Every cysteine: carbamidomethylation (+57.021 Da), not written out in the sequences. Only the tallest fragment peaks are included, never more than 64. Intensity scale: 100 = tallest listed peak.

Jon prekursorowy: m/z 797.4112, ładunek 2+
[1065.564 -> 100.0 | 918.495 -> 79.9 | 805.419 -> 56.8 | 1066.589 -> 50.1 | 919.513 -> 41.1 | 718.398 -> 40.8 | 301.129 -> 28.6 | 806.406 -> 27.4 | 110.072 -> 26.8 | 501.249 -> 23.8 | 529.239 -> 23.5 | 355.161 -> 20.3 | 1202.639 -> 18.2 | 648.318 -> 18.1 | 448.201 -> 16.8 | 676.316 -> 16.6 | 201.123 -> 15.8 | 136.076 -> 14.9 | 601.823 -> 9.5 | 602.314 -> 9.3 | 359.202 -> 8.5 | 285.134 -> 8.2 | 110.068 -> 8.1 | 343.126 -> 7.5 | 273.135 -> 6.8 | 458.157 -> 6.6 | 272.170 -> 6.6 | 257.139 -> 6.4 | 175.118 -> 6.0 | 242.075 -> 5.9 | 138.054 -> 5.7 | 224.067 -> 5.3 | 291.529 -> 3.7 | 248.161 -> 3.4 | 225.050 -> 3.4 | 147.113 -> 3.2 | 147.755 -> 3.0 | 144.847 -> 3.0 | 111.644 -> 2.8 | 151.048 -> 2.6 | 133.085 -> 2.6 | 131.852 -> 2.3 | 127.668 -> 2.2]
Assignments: [(175.118, "y1"), (272.170, "y2"), (359.202, "y3"), (718.398, "y6"), (805.419, "y7"), (918.495, "y8"), (1065.564, "y9"), (1202.639, "y10"), (601.823, "y10++"), (529.239, "b4"), (676.316, "b5"), (201.123, "a2"), (257.139, "internal HF-CO"), (273.135, "internal YH-CO"), (285.134, "internal HF"), (301.129, "internal YH"), (110.072, "imm(H)"), (136.076, "imm(Y)")]
Hits:
1. VEYHFLSPYVSPR, probability 90%
Mass error: +5.7 ppm
Explained intensity: 63%
Bond coverage: 8 of 12
Organism: Mus musculus
Measured neutral mass: 1592.808 Da

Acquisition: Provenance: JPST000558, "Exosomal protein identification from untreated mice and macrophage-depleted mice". The sample under study is from Mus musculus. The study asks which proteins on plasma-derived exosomes may relate to exosome clearance, which is delayed in mice lacking macrophages. Exosomes from the plasma of macrophage-depleted mice and of untreated control mice were compared by proteomics, with three samples per group. The sample: material: plasma-derived exosomes; treatment: macrophage depletion. The proteins underwent trypsin digestion. The instrument was Q Exactive.